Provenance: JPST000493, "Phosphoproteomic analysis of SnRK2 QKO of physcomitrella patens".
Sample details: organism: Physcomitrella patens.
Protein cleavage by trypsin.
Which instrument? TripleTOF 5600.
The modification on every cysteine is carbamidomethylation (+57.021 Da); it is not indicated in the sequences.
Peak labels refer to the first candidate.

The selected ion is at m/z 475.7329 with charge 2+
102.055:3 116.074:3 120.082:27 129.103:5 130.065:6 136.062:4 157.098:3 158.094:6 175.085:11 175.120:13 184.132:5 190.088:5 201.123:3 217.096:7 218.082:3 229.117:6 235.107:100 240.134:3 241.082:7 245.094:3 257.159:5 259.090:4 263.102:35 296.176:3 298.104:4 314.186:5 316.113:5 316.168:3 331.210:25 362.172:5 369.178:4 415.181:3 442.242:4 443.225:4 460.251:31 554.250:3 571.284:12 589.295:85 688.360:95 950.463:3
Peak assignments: 102.055 [Imm-E], 120.082 [Imm-F], 129.103 [internal-GV-CO], 157.098 [internal-GV], 158.094 [y1-NH3], 175.120 [y1], 201.123 [internal-VE-CO], 229.117 [internal-VE], 235.107 [a2], 245.094 [b2-H2O], 257.159 [y2-NH3], 263.102 [b2], 298.104 [internal-EEG-H2O], 314.186 [y3-NH3], 316.113 [internal-EEG], 331.210 [y3], 362.172 [b3], 415.181 [internal-VEEG], 442.242 [y4-H2O], 443.225 [y4-NH3], 460.251 [y4], 571.284 [y5-H2O], 589.295 [y5], 688.360 [y6], 950.463 [precursor]
Suggested sequence: DFVEEGVR 99%
Molecular formula: C41H63N11O15
Share of listed intensity explained: 87%
Measured neutral mass: 949.451 Da